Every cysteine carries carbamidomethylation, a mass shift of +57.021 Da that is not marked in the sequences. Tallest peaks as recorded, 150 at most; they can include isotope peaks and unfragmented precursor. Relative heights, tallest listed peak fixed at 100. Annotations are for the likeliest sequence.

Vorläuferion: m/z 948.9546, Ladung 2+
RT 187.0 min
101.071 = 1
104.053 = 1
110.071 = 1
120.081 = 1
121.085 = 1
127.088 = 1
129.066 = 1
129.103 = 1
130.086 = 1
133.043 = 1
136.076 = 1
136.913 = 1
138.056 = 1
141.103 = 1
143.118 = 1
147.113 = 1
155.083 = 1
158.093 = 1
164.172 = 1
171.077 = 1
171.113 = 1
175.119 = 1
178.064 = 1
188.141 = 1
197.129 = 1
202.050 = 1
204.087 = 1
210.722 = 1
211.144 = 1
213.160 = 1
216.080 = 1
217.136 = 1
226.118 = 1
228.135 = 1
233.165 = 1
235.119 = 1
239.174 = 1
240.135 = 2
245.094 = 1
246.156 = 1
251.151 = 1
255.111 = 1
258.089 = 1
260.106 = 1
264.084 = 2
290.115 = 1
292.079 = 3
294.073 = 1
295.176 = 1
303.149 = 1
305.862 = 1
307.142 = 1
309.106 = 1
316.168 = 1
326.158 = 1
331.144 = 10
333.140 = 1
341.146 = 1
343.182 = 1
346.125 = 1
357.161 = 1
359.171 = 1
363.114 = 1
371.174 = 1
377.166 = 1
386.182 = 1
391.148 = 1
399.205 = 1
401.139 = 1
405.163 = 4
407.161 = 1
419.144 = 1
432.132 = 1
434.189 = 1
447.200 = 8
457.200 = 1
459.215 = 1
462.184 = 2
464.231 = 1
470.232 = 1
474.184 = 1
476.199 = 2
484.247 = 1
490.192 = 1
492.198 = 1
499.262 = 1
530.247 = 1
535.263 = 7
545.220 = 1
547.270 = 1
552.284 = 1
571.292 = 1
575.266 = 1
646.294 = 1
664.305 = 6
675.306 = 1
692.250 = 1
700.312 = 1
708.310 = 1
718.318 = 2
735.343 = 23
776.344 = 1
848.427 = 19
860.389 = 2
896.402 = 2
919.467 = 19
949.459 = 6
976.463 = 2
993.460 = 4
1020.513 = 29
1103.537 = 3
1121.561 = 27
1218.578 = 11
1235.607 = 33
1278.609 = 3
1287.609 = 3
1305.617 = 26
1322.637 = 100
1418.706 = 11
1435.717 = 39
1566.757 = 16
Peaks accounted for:
104.05  imm(M)
133.04  imm(C(cam))
143.12  a2+
158.09  y1-NH3+
171.11  b2+
175.12  y1+
246.16  y2+
260.11  int VC
264.08  int CM-CO
290.12  int AW[Dioxidation]
292.08  int CM
303.15  a3+
331.14  b3+
391.15  int VCM
405.16  int CML
434.19  a4+
447.20  y3-NH3+
462.18  b4+
464.23  y3+
490.19  int AEAW[Dioxidation]
492.20  int CMLS
535.26  y4+
547.27  a5+
575.27  b5+
646.29  y5-H2O+
664.31  y5+
718.32  y6-NH3+
735.34  y6+
776.34  b7+
848.43  y7+
919.47  y8+
1020.51  y9+
1121.56  y10+
1218.58  y11-NH3+
1235.61  y11+
1305.62  y12-NH3+
1322.64  y12+
1435.72  y13+
1566.76  y14+
ID: AVCMLSNTTAIAEAW[Dioxidation]AR
ID confidence: fairly confident
Alternatives: none close
Formula: C79H129N23O27S2; Backbone bonds with an ion: 15 of 16; Stretches of unproven order: A1-V2

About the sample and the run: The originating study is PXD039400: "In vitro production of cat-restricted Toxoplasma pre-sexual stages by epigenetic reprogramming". The study covers Homo sapiens and Toxoplasma gondii RH. Infected human fibroblasts were lysed in cell lysis buffer. Proteins were stacked on a NuPAGE gel and digested in-gel with trypsin. NanoLC-MS/MS used a 200 cm µPAC column, a 360-min gradient and a Q Exactive HF. Recorded for this sample: strain: RH AP2XII-1 mAID / AP2XI-2 mAID; material: infected human foreskin fibroblast cells; genotype: AP2XII-1 and AP2XI-2 conditional double knockdown (auxin-inducible degron); treatment: indole-3-acetic acid (AP2 depletion); time: 48 h; medium: DMEM with 10% fetal bovine serum. Protein cleavage by trypsin. What were the spectra measured on? Q Exactive HF.